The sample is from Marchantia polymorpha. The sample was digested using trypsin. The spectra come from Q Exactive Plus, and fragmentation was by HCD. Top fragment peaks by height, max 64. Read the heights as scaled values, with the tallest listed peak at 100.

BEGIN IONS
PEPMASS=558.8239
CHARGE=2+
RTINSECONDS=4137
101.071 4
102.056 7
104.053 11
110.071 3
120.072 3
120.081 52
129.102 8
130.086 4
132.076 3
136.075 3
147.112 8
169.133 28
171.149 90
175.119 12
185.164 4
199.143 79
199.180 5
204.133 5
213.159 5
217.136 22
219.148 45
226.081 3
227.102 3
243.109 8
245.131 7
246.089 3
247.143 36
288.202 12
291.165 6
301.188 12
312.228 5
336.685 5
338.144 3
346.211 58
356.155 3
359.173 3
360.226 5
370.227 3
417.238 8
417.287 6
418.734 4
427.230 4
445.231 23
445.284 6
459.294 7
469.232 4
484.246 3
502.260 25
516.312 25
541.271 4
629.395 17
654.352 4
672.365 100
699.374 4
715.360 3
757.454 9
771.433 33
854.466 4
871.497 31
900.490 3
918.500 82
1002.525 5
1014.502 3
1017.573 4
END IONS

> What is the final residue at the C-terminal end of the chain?
Lysine, symbol K.

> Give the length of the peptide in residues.
Peptide length = 12 residues.

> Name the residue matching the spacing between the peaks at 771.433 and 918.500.
Difference 147.067, in line with phenylalanine (F) (residue mass 147.068).

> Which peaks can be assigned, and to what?
147.112: y1
204.133: y2
291.165: y3
502.260: y6
672.365: y8
336.685: y8++
771.433: y9
918.500: y10
1017.573: y11
199.143: b2
346.211: b3
445.284: b4
129.102: y1-H2O
130.086: y1-NH3
427.230: y5-H2O
484.246: y6-H2O
541.271: y7-H2O
654.352: y8-H2O
900.490: y10-H2O
171.149: a2
417.287: a4
185.164: int. VL-CO
213.159: int. VL
219.148: int. VF-CO
247.143: int. VF
360.226: int. FVL
459.294: int. VFVL
120.081: immonium F

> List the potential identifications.
1. VVFVLGGPGSGK, 99%

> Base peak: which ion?
The peak at m/z 672.365 is y8: the last 8 residues (LGGPGSGK), charge 1+.

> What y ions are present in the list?
y1, y2, y3, y6, y8, y9, y10 and y11.

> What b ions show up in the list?
b2, b3 and b4.